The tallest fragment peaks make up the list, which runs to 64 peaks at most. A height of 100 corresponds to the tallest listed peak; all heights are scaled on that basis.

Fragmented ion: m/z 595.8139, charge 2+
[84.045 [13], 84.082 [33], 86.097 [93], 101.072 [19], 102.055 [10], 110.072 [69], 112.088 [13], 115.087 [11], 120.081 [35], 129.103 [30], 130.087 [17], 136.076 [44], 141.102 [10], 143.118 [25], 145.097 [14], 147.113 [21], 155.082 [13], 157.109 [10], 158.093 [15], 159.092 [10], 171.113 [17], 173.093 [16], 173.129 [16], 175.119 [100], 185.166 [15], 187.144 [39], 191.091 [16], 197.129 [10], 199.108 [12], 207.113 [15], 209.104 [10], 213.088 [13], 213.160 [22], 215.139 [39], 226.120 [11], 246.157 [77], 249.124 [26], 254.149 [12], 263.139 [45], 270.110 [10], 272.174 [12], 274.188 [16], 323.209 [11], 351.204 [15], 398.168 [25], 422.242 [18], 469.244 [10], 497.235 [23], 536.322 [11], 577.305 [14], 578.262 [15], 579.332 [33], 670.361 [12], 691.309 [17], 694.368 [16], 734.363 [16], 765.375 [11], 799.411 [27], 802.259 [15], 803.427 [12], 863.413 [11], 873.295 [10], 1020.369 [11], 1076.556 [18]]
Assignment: TLIEAGM[Oxidation]NVAR (prob. 0.99)
Elemental formula: C49H87N15O17S
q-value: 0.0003
Protein match: Pyruvate kinase (pyk1, A0ABY3YYB1)
Protein's organism: Streptomyces rimosus
Neutral mass: 1189.613 Da
Fragment matches:
immonium E-H2O 84.045
immonium L/I 86.097
immonium E 102.055
immonium R-NH3 112.088
y1-H2O 157.109
y1-NH3 158.093
y1 175.119
a2 187.144
b2-H2O 197.129
b2 215.139
y2 246.157
y7-CH4SO 670.361
y7 734.363
y8-CH4SO 799.411
y8 863.413

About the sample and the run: The sample material stems from Streptomyces rimosus subsp. rimosus. Digestion was done with trypsin. Source instrument: Q Exactive HF. The software merged each recognised isotope cluster into one peak at charge 1.